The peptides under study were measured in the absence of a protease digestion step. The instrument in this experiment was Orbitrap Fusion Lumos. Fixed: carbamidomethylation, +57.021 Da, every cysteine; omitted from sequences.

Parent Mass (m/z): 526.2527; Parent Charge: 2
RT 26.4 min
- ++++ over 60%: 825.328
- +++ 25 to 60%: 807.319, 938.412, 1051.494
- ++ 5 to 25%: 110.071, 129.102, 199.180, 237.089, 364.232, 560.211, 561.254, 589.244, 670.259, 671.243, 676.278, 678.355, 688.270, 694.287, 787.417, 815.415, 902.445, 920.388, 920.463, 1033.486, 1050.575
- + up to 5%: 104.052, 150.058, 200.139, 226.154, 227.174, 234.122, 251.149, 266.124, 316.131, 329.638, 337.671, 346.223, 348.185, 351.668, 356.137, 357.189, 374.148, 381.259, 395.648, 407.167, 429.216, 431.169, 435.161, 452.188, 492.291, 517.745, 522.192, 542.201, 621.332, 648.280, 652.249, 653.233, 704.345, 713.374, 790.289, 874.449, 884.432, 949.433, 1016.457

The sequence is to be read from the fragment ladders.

The uncharged mass of the precursor at m/z 526.2527 (2+) is 1050.491 Da.

Take water plus a proton (19.018) as the start and read the y series from the C-terminus:
y1 150.058: +131.040 = M
y2 237.089: +87.031 = S
y3 374.148: +137.059 = H
y4 431.169: +57.021 = G
y5 560.211: +129.042 = E
y6 688.270: +128.059 = Q
y7 825.328: +137.058 = H
y8 938.412: +113.084 = L/I
Difference between MH+ and the last y ion: 113.09 = L/I

Stepping through the b ions from the N-terminus, beginning from a proton (1.007):
b2 227.174: +226.167 = perhaps L/I + L/I
b3 364.232: +137.058 = H
b4 492.291: +128.059 = Q
b5 621.332: +129.041 = E
b6 678.355: +57.023 = G
b7 815.415: +137.060 = H
b8 902.445: +87.030 = S
Between the last b ion and the whole peptide (MH+ - H2O): 131.04 = M

This spectrum was matched to ILHQEGHSM, which has a computed mass of 1050.492 Da. The ladders do not distinguish L from I.

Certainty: confident
Fragment matches: y1 (150.058); y2 (237.089); y3 (374.148); y4 (431.169); y5 (560.211); y6 (688.270); y7 (825.328); y8 (938.412); b2 (227.174); b3 (364.232); b4 (492.291); b5 (621.332); b6 (678.355); b7 (815.415); b8 (902.445); y3-H2O (356.137); y5-H2O (542.201); y6-H2O (670.259); y6-NH3 (671.243); y7-H2O (807.319); b3-H2O (346.223); b8-H2O (884.432); a2 (199.180); a7 (787.417); a8 (874.449); p (1051.494); int(LH) (251.149); int(HQ) (266.124); int(HQEG) (452.188); imm M (104.052); imm H (110.071)